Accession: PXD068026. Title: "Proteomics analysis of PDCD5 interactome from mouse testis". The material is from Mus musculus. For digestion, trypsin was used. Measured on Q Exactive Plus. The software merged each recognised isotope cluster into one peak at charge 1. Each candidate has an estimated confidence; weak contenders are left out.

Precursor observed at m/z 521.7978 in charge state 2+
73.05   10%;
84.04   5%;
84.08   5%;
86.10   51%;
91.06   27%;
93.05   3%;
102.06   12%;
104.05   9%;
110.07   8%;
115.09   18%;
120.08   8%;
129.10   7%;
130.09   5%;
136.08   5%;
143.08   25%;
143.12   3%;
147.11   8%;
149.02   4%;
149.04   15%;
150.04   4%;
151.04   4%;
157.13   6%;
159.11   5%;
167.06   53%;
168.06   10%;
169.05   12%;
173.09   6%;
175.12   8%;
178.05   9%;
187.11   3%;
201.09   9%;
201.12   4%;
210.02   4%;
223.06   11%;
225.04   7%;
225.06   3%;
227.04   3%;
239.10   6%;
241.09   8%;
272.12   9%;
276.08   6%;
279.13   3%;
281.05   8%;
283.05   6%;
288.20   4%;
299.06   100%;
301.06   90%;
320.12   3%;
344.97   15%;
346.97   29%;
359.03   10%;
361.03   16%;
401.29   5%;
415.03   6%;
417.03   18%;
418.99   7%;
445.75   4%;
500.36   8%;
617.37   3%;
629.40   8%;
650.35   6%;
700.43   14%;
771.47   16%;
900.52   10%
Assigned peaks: {"175.12": "y1 +R", "288.20": "y2 +L", "401.29": "y3 +I", "500.36": "y4 +V", "629.40": "y5 +E", "700.43": "y6 +A", "771.47": "y7 +A", "900.52": "y8 +E", "143.08": "b2 +AA", "272.12": "b3 +E", "115.09": "a2", "84.04": "E-H2O immonium", "86.10": "L/I immonium", "102.06": "E immonium"}
Top candidate: AAEAAEVILR
Conf.: secure, 99%
Modifications: none
Calculated mass: 1041.5819 Da
Share of listed intensity explained: 24%
Protein: T-complex protein 1 subunit beta (Cct2, P80314)
Residues: 507-516
Neutral mass: 1041.581 Da
Termini: one end was not made by the enzyme
Stretches of unproven order: none